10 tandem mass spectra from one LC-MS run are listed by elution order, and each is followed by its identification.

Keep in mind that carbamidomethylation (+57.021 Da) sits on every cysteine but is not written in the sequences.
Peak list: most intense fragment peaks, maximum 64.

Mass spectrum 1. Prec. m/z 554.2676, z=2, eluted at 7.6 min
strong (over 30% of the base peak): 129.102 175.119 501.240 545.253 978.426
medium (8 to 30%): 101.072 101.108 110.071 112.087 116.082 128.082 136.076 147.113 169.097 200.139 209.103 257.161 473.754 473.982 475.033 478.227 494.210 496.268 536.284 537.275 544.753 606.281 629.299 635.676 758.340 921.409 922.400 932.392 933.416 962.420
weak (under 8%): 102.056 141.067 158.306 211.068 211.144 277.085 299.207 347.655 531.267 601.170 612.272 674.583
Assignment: KGYEQPNDR as its M+1 isotope - 99%
Modified residues: none; Formula: C46H71N15O17
Assignments:
101.072: Q immonium
101.108: a1
102.056: E immonium
112.087: R-NH3 immonium
136.076: Y immonium
169.097: b2-NH3
175.119: y1
478.227: b4
501.240: y4
544.753: p-H2O++
545.253: p-NH3++
606.281: b5
612.272: y5-NH3
629.299: y5
758.340: y6
921.409: y7
978.426: y8

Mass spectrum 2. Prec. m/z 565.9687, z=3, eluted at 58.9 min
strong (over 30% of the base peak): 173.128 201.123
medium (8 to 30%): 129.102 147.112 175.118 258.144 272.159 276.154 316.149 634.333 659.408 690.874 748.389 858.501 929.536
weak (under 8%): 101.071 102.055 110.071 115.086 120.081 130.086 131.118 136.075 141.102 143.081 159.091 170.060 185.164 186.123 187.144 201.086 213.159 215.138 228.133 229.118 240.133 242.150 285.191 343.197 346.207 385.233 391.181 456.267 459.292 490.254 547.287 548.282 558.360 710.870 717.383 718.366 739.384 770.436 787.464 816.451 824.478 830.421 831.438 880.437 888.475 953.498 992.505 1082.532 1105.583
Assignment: SLDLGKEHVNLVDEK - 99%
Modified residues: none; Formula: C73H122N20O26
Assignments:
102.055: E immonium
110.071: H immonium
129.102: y1-H2O
130.086: y1-NH3
147.112: y1
173.128: a2
185.164: internal LV-CO
186.123: internal GK
201.123: b2
213.159: internal LV
228.133: internal NL
229.118: internal LD
258.144: y2-H2O
276.154: y2
316.149: b3
391.181: y3
490.254: y4
547.287: b10++
634.333: y11++
690.874: y12++
710.870: b13++
717.383: y6
739.384: y13-H2O++
748.389: y13++
816.451: y7
880.437: b8
953.498: y8
1082.532: y9

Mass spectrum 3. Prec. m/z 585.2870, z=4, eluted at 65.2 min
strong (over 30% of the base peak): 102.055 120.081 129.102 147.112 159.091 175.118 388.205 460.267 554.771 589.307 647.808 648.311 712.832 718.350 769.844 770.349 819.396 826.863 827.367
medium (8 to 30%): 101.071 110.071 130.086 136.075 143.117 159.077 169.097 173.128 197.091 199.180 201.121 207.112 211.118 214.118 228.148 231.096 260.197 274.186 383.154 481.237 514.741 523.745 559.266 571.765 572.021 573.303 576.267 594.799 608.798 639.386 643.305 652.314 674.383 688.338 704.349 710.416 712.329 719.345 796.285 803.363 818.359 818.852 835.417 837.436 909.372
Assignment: ARPTFDDKDAVSSQTEEWVR as its M+1 isotope - 90%
Modified residues: none; Formula: C100H153N29O36; Protein match: Uncharacterized protein (AXG93_4129s1180, A0A176VES5); Species: Marchantia polymorpha
Assignments:
101.071: Q immonium
102.055: E immonium
120.081: F immonium
159.091: W immonium
175.118: y1
211.118: b2-NH3
274.186: y2
460.267: y3
514.741: b9-H2O++
523.745: b9++
559.266: b10++
589.307: y4
608.798: b11++
643.305: b12-H2O++
652.314: b12++
688.338: b6
718.350: y5
803.363: b7
819.396: y6

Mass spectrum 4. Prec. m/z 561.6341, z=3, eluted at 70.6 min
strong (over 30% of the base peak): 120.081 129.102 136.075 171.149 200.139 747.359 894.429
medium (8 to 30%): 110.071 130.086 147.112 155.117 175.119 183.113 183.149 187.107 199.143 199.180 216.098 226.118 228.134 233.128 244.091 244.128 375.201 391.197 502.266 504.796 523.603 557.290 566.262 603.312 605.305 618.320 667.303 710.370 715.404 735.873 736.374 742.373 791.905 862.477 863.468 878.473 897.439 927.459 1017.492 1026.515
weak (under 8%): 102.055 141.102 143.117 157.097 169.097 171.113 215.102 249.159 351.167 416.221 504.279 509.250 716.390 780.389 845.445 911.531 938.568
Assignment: VVDVDKVFLTSQGM(+15.99)K as its M+1 isotope - 99%
Modified residues: oxidation on M14; Formula: C74H124N18O24S; Protein match: ABC transporter domain-containing protein (Mp_6g20200, A0AAF6BU34); Species: Marchantia polymorpha
Assignments:
120.081: F immonium
129.102: y1-H2O
130.086: y1-NH3
147.112: y1
171.149: a2
199.143: b2
351.167: y3
566.262: y5
667.303: y6
710.370: y13-CH4SO++
716.390: y7-CH4SO
742.373: y13++
780.389: y7
791.905: y14++
927.459: y8
1026.515: y9

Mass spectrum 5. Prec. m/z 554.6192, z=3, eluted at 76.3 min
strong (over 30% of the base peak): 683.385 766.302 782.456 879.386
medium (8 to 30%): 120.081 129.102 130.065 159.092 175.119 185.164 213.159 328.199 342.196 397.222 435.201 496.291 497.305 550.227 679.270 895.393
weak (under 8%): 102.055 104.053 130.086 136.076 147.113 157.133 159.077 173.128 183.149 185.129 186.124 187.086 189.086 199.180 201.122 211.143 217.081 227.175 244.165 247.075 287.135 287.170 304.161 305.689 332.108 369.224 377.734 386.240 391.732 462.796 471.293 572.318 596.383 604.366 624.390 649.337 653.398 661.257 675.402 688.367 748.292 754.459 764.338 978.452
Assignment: TGKPLWVISEDMER as its M+1 isotope - 99%
Modified residues: none; Formula: C73H117N19O23S; Protein match: ATP-dependent Clp protease proteolytic subunit (clpP, P12208); Species: Marchantia polymorpha
Assignments:
102.055: E immonium
104.053: M immonium
159.077: b2
159.092: W immonium
173.128: internal IS-CO
175.119: y1
183.149: internal PL-CO
185.164: internal VI-CO
186.124: internal GK
189.086: internal SE-CO
201.122: internal IS
211.143: internal PL
213.159: internal VI
217.081: internal SE
247.075: internal DM
287.135: y2-NH3
287.170: b3
304.161: y2
332.108: internal SED
342.196: b6++
391.732: b7++
397.222: internal PLW
435.201: y3
496.291: internal PLWV
497.305: b5
550.227: y4
661.257: y5-H2O
679.270: y5
683.385: b6
748.292: y6-H2O
754.459: a7
766.302: y6
782.456: b7
879.386: y7
978.452: y8

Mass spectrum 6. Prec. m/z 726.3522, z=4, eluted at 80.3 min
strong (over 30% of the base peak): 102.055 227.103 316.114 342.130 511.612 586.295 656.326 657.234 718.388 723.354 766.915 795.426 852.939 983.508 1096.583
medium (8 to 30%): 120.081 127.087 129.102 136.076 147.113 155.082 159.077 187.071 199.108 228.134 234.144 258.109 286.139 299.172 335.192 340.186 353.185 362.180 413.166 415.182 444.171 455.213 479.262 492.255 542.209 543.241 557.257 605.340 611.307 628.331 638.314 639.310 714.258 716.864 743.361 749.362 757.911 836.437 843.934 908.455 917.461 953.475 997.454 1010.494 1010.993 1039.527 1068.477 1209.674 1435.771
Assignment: VGEEQLPEDAEDGPPELLFIHGGHTSK as its M+1 isotope - 99%
Modified residues: none; Formula: C127H193N33O45; Protein match: Histone-binding protein RBBP4-like N-terminal domain-containing protein (AXG93_939s1020, A0A176VP51); Species: Marchantia polymorpha
Assignments:
102.055: E immonium
120.081: F immonium
127.087: internal GP-CO
129.102: a2
147.113: y1
155.082: internal GP
159.077: internal GE-CO
187.071: internal GE
199.108: internal PE-CO
227.103: internal PE
234.144: y2
258.109: internal EQ
286.139: b3
316.114: internal GEE
335.192: y3
340.186: internal LPE
342.130: internal PED
362.180: y7++
413.166: internal PEDA
415.182: b4
444.171: internal GEEQ
455.213: internal LPED
479.262: y13+++
492.255: y9++
511.612: y14+++
542.209: internal PEDAE
543.241: b5
586.295: y6
605.340: y11++
628.331: a6
638.314: b6-H2O
656.326: b6
657.234: internal PEDAED
718.388: y13++
723.354: y7
749.362: y21+++
757.911: y14-H2O++
766.915: y14++
795.426: y15++
836.437: y8
843.934: y16-H2O++
852.939: y16++
908.455: y17-H2O++
917.461: y17++
983.508: y9
997.454: b9
1010.494: y19++
1010.993: y19++ M+1
1068.477: b10
1096.583: y10
1209.674: y11
1435.771: y13

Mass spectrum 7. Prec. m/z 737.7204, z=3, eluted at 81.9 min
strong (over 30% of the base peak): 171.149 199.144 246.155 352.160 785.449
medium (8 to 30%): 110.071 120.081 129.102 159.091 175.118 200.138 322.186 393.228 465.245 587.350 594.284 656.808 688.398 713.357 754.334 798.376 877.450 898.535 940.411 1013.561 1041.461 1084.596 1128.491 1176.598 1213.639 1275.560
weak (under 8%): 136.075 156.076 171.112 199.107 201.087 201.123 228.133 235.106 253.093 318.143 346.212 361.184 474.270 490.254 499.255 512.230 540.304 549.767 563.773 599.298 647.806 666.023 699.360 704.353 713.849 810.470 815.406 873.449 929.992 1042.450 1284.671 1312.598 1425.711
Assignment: VDHIEGFKAEADLPTLLDAR as its M+1 isotope - 99%
Modified residues: none; Formula: C98H156N26O32
Assignments:
110.071: H immonium
120.081: F immonium
171.112: internal PT-CO
175.118: y1
199.107: internal PT
200.138: internal KA
201.087: internal AE
246.155: y2
253.093: internal DH
352.160: b3
361.184: y3
393.228: y7++
465.245: b4
474.270: y4
490.254: b9-H2O++
499.255: b9++
540.304: internal PTLLD
563.773: b10++
587.350: y5
594.284: b5
599.298: b11++
647.806: b12-H2O++
656.808: b12++
666.023: y18+++
688.398: y6
704.353: b13-H2O++
713.357: b13++
785.449: y7
798.376: b7
873.449: y16++
898.535: y8
929.992: y17++
1013.561: y9
1084.596: y10
1213.639: y11
1284.671: y12
1312.598: b12
1425.711: b13

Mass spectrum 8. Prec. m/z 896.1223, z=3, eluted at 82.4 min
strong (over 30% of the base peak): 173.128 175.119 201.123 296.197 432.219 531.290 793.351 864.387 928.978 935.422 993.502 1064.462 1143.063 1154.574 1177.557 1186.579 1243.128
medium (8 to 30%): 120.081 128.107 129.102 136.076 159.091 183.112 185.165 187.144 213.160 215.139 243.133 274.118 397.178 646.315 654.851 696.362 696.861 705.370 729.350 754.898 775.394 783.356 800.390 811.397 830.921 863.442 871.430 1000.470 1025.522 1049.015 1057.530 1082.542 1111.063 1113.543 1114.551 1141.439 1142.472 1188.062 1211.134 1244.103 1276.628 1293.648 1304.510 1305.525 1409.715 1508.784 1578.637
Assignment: VTLSGNQEPVRVEVLEAAM(+15.99)DVGAER as its M+1 isotope - 99%
Modified residues: oxidation on M19; Formula: C112H189N33O41S; Protein match: Nucleoid-associated protein (AXG93_2752s1560, A0A176VUT9); Species: Marchantia polymorpha
Assignments:
173.128: a2
175.119: y1
183.112: b2-H2O
185.165: internal VL-CO
187.144: internal TL-CO
201.123: b2
213.160: internal VL
215.139: internal TL
243.133: internal LE
296.197: b3-H2O
397.178: y7++
432.219: y4
531.290: y5
646.315: y6
696.362: b13-H2O++
696.861: b13-NH3++
705.370: b13++
729.350: y7-CH4SO
754.898: b14++
793.351: y7
800.390: y8-CH4SO
811.397: b8-H2O
830.921: y15++
864.387: y8
871.430: y9-CH4SO
928.978: y17++
935.422: y9
993.502: y18++
1000.470: y10-CH4SO
1025.522: b10
1049.015: y19-NH3++
1057.530: y19++
1064.462: y10
1111.063: y21-CH4SO++
1114.551: y20++
1143.063: y21++
1154.574: y22-CH4SO++
1177.557: y11
1186.579: y22++
1243.128: y23++
1276.628: y12
1293.648: y24++
1508.784: b14

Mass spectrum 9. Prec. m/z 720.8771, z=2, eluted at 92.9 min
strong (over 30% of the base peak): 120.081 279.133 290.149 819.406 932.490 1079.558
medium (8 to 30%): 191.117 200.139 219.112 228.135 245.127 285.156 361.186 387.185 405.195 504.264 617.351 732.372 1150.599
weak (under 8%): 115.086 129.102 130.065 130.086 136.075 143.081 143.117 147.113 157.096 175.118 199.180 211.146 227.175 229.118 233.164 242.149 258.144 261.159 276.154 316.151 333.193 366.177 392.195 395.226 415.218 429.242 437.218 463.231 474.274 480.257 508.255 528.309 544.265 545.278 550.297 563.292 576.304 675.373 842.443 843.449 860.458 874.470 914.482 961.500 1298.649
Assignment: AAFAFLSDLVEEK as its M+1 isotope - 99%
Modified residues: none; Formula: C67H102N14O21; Protein match: DUF4336 domain-containing protein (AXG93_3384s2000, A0A176WFN8); Species: Marchantia polymorpha
Assignments:
115.086: a2
120.081: F immonium
129.102: y1-H2O
130.086: y1-NH3
143.081: b2
147.113: y1
191.117: internal AF-CO
219.112: internal AF
229.118: internal DL
233.164: internal FL-CO
258.144: y2-H2O
261.159: internal FL
276.154: y2
290.149: b3
316.151: internal LSD
333.193: a4
361.186: b4
366.177: internal FAF
387.185: y3-H2O
405.195: y3
415.218: internal SDLV
437.218: internal AFAF
480.257: a5
504.264: y4
508.255: b5
617.351: y5
732.372: y6
819.406: y7
914.482: y8-H2O
932.490: y8
1079.558: y9
1150.599: y10

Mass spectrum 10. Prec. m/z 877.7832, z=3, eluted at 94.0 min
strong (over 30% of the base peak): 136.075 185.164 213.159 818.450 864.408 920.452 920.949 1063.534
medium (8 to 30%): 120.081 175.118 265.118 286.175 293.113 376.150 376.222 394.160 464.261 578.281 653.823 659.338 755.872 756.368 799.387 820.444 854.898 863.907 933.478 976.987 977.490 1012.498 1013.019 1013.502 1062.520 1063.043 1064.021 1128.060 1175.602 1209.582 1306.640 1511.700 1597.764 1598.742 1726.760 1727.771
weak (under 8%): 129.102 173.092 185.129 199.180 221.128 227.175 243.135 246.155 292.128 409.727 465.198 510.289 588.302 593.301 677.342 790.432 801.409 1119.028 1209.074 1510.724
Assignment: LVYETALLESGFMLEDPKEFAAR as its M+2 isotope - 99%
Modified residues: none; Formula: C120H185N27O37S; Protein match: Endoplasmin homolog (AXG93_4324s1130, A0A176VZX9); Species: Marchantia polymorpha
Assignments:
120.081: F immonium
136.075: Y immonium
173.092: internal TA
175.118: y1
185.129: internal AL
185.164: a2
199.180: internal LL-CO
213.159: b2
227.175: internal LL
243.135: internal LE
246.155: y2
265.118: internal YE-CO
286.175: internal TAL
292.128: internal SGF
293.113: internal YE
376.150: internal YET-H2O
376.222: b3
394.160: internal YET
409.727: y7++
464.261: y4
465.198: internal YETA
588.302: y10++
593.301: y5
653.823: y11++
659.338: b6-H2O
677.342: b6
755.872: y13++
756.368: y13++ M+1
790.432: b7
799.387: y14++
818.450: y7
854.898: y15-H2O++
863.907: y15++
864.408: y15++ M+1
920.452: y16++
920.949: y16++ M+1
933.478: y8
976.987: y17++
977.490: y17++ M+1
1012.498: y18++
1062.520: y9
1063.043: y19++
1119.028: y20-NH3++
1175.602: y10
1209.074: y21++
1209.582: y21++ M+1
1306.640: y11
1510.724: y13
1597.764: y14

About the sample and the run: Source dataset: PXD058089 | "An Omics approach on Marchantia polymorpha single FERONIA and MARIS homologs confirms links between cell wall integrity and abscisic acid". This one is from Marchantia polymorpha. The proteins had been digested by trypsin. Tandem mass spectra were obtained on Q Exactive Plus by means of HCD fragmentation.